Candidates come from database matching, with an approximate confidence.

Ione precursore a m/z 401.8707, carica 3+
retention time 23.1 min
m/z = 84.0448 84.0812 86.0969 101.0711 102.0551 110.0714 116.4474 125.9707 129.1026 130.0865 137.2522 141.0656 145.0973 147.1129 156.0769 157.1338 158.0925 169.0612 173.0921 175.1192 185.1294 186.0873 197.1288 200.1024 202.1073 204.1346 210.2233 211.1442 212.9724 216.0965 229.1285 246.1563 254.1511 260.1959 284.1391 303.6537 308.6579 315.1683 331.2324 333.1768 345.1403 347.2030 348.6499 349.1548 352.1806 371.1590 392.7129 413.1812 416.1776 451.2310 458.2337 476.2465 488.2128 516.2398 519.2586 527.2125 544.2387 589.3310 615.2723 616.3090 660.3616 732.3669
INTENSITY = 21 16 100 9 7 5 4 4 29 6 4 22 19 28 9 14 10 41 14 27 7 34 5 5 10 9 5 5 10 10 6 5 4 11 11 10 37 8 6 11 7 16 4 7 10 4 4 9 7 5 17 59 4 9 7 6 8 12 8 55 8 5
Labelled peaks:
175.1192: y1
246.1563: y2
347.2030: y3
476.2465: y4
589.3310: y5
660.3616: y6
216.0965: b2
345.1403: b3
416.1776: b4
544.2387: b5
615.2723: b6
158.0925: y1-NH3
229.1285: y2-NH3
458.2337: y4-H2O
527.2125: b5-NH3
516.2398: a5
84.0448: imm(E-H2O)
86.0969: imm(L/I)
101.0711: imm(Q)
102.0551: imm(E)
Likeliest peptide: TNEAQAIETAR - 99%
Modifications: none
Formula: C48H82N16O20
Share of listed intensity explained: 40%
Organism: Bos taurus

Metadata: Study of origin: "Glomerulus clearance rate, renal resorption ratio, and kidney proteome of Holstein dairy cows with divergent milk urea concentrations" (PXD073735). Source organism: Bos taurus. Experimental condition: strain: German Holstein; material: kidney cortex and medulla; medium: total mixed ration, 15% crude protein. The protease here was trypsin. MS instrument: Q Exactive HF.